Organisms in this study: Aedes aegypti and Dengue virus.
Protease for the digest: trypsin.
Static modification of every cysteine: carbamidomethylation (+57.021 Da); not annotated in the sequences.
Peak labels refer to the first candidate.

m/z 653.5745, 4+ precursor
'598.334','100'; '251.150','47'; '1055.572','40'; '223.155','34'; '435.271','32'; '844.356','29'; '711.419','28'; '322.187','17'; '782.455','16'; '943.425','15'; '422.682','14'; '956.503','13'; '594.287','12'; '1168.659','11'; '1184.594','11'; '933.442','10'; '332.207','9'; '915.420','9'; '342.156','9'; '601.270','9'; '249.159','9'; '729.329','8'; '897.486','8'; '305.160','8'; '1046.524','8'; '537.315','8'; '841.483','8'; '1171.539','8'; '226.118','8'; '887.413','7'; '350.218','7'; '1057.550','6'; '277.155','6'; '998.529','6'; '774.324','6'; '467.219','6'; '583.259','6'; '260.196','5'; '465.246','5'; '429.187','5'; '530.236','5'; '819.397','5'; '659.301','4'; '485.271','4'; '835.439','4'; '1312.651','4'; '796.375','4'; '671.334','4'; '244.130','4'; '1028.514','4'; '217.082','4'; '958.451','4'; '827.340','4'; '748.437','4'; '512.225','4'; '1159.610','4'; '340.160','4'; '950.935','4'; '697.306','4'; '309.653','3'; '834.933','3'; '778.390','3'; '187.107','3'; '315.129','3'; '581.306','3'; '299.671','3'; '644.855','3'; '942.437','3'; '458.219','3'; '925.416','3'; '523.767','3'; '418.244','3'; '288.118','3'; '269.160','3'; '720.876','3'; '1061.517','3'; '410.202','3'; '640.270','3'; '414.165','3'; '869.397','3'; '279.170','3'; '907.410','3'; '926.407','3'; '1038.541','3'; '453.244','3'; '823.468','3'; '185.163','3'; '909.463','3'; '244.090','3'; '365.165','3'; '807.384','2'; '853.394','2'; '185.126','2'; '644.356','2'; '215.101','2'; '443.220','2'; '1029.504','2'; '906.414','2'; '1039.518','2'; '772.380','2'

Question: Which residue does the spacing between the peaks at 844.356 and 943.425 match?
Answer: Taking the difference yields 99.069, in agreement with valine (V), residue mass 99.068.

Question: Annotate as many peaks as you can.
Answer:
185.126 int AI
215.101 b4(2+)
217.082 int TD
244.130 int DK
249.159 int IY-28
277.155 int IY
288.118 int GET
299.671 y4(2+)
305.160 y2-17
315.129 int QGE
322.187 y2
342.156 b3
414.165 b8-17(2+)
418.244 y3-17
422.682 b8(2+)
429.187 b4
435.271 y3
485.271 int LDKQ
581.306 y4-17
598.334 y4
697.306 b7-18
711.419 y5
720.876 y12(2+)
778.390 y13(2+)
782.455 y6
807.384 b15(2+)
834.933 y14(2+)
835.439 y14(2+) 13C
844.356 b8
897.486 y7
906.414 b17-18(2+)
915.420 b17(2+)
925.416 b9-18
926.407 b9-17
943.425 b9
950.935 b18(2+)
998.529 y8
1171.539 b11
1184.594 y10
1312.651 y11

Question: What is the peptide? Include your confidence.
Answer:
- FGHSSAQEVLDKQGETDAIYLFR - 0.99

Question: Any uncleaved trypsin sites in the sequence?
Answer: Missed cleavages: 1; C-terminal to K12.

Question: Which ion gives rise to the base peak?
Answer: At m/z 598.334: y4, corresponding to the last 4 residues (YLFR), charge 1+.

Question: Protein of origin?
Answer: Protein disulfide-isomerase (AaeL_AAEL001432, Q17L92, Aedes aegypti), residues 186 to 208; the same sequence is also encoded elsewhere (other genes: 1).